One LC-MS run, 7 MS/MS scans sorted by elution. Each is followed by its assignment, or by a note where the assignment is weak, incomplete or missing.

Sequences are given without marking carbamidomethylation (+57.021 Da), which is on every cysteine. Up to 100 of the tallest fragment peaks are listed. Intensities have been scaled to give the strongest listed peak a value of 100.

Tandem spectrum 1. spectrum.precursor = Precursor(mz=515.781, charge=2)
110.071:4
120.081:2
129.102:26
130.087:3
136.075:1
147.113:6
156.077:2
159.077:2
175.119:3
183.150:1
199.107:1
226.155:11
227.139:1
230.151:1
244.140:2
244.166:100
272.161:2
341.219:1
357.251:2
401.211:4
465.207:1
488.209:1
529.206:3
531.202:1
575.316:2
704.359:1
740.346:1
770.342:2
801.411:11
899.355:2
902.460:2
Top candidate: KTPEAEISR
Certainty: probable, 90%
Other candidates: none close
Specificity: one end was not made by the enzyme
Peak identities: 175.119 is y1 | 575.316 is y5 | 704.359 is y6 | 801.411 is y7 | 401.211 is y7++ | 902.460 is y8 | 230.151 is b2 | 244.140 is y2-H2O

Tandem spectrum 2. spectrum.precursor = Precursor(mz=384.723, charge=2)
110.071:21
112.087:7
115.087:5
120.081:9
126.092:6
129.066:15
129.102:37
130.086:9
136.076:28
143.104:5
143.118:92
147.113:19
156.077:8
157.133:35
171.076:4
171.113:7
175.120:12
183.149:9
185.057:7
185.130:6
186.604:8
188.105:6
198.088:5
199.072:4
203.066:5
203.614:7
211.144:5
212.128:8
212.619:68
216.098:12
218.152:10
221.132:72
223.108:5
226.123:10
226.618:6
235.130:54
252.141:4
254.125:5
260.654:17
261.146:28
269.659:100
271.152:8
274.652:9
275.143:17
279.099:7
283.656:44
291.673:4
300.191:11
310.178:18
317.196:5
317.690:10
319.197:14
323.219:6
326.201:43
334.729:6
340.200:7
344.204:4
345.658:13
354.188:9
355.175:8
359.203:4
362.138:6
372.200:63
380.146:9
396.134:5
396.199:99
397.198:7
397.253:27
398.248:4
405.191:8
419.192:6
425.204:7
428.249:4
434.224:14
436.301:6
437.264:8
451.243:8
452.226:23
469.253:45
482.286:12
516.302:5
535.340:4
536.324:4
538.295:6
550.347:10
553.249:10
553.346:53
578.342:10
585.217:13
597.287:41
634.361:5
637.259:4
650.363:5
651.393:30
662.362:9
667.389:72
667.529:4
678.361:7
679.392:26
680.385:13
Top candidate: TNRPPLA
Certainty: confident, 98%
Other candidates: none close
Specificity: one end was not made by the enzyme
Peak identities: 300.191 is y3 | 553.346 is y5 | 667.389 is y6 | 216.098 is b2 | 372.200 is b3 | 469.253 is b4 | 235.130 is b4++ | 283.656 is b5++ | 679.392 is b6 | 340.200 is b6++ | 185.130 is y2-H2O | 536.324 is y5-NH3 | 650.363 is y6-NH3 | 198.088 is b2-H2O | 199.072 is b2-NH3 | 354.188 is b3-H2O | 355.175 is b3-NH3 | 451.243 is b4-H2O | 452.226 is b4-NH3 | 226.123 is b4-H2O++ | 226.618 is b4-NH3++ | 274.652 is b5-H2O++ | 275.143 is b5-NH3++ | 662.362 is b6-NH3 | 188.105 is a2 | 344.204 is a3 | 651.393 is a6 | 112.087 is imm. R-NH3

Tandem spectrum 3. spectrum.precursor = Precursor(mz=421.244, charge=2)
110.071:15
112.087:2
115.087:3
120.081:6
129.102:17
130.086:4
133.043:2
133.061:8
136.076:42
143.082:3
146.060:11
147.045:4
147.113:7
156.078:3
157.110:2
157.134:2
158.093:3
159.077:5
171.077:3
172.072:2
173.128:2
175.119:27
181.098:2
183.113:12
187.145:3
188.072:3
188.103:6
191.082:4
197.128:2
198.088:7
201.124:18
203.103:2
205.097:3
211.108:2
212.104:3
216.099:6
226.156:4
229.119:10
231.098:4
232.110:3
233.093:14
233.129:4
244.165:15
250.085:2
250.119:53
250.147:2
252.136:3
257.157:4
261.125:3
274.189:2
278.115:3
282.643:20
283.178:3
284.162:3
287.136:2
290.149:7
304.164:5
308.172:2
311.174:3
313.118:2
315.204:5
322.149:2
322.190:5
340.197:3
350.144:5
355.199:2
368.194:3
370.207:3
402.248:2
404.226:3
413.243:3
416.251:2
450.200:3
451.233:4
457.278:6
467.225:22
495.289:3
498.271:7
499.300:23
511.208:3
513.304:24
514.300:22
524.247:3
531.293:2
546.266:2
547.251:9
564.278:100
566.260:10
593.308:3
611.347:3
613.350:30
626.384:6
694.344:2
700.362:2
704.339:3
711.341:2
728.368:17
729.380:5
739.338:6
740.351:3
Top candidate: NTIPTAPK
Certainty: probable, 90%
Other candidates: none close
Specificity: one end was not made by the enzyme
Peak identities: 147.113 is y1 | 244.165 is y2 | 315.204 is y3 | 416.251 is y4 | 513.304 is y5 | 257.157 is y5++ | 626.384 is y6 | 216.099 is b2 | 129.102 is y1-H2O | 130.086 is y1-NH3 | 226.156 is y2-H2O | 495.289 is y5-H2O | 198.088 is b2-H2O | 311.174 is b3-H2O | 188.103 is a2

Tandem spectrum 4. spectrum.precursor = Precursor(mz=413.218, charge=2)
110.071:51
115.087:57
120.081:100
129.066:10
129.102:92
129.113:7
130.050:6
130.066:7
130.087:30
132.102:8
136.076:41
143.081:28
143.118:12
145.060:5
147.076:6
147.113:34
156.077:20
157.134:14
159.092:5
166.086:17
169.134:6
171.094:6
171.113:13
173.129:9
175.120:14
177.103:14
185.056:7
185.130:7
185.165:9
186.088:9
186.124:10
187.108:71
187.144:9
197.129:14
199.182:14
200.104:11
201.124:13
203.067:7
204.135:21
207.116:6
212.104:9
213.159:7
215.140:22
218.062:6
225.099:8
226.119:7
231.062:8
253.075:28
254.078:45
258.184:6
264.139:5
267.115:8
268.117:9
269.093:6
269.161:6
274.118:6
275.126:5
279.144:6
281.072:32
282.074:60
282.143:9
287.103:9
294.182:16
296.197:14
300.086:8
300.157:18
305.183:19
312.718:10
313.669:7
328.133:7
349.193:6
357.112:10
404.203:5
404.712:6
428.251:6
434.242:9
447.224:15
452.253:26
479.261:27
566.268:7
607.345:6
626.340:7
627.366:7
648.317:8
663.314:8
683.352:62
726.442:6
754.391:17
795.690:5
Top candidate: AAGFGQFK
Certainty: confident, 99%
Other candidates: none close
Specificity: one end was not made by the enzyme
Peak identities: 147.113 is y1 | 294.182 is y2 | 479.261 is y4 | 313.669 is y5++ | 683.352 is y6 | 754.391 is y7 | 143.081 is b2 | 200.104 is b3 | 129.102 is y1-H2O | 130.087 is y1-NH3 | 115.087 is a2 | 120.081 is imm. F

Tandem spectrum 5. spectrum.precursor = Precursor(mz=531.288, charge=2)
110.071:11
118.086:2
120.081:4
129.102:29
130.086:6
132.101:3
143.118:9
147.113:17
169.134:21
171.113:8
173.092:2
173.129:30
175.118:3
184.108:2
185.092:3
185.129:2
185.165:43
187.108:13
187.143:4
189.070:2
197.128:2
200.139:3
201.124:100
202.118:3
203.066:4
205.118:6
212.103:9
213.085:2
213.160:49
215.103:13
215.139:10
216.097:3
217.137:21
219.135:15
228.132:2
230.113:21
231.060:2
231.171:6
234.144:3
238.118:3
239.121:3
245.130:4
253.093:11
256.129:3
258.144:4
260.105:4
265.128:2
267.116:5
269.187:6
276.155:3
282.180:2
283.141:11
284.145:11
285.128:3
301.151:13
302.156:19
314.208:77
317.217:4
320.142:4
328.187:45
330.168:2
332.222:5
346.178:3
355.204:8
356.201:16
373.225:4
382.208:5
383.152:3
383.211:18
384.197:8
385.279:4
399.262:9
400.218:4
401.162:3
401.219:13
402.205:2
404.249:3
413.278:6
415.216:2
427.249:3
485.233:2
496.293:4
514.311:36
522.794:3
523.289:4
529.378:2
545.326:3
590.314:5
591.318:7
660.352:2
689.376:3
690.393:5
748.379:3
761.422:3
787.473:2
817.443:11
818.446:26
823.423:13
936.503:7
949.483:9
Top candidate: IMGAVGEAVSK
Certainty: likely, 75%
Other candidates: none close
Peak identities: 147.113 is y1 | 234.144 is y2 | 404.249 is y4 | 590.314 is y6 | 689.376 is y7 | 817.443 is y9 | 245.130 is b2 | 302.156 is b3 | 129.102 is y1-H2O | 130.086 is y1-NH3 | 258.144 is y5-H2O++ | 400.218 is y9-H2O++ | 284.145 is b3-H2O | 217.137 is a2

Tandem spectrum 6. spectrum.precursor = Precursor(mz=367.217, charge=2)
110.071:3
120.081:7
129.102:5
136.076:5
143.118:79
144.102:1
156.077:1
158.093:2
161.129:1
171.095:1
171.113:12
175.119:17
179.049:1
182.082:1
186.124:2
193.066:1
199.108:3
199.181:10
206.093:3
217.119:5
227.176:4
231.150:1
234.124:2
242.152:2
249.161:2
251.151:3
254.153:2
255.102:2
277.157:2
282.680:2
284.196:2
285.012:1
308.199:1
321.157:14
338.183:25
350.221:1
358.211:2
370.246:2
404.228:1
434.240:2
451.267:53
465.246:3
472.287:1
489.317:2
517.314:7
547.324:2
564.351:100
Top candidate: no peptide assigned

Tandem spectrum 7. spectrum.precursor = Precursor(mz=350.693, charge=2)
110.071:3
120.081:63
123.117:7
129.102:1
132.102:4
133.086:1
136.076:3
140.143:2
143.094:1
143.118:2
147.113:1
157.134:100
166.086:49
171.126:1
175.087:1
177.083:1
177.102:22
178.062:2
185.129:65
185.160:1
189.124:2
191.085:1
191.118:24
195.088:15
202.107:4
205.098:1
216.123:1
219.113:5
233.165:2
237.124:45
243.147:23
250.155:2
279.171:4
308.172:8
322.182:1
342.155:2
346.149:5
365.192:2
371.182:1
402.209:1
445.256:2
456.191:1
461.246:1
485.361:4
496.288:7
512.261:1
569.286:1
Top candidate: unassigned

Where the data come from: Biological source: Danio rerio. Tissue lysis in NP-40 buffer, reduction/alkylation, protein aggregation capture on magnetic beads, trypsin/LysC digestion, C18 desalting; nanoLC 50 cm C18, 195 min gradient, Orbitrap Exploris 480 DDA Top15 HCD. Recorded for this sample: material: gut; genotype: wild type. The peptides come from proteins digested with trypsin. Recorded with HCD fragmentation (instrument: Orbitrap Exploris 480).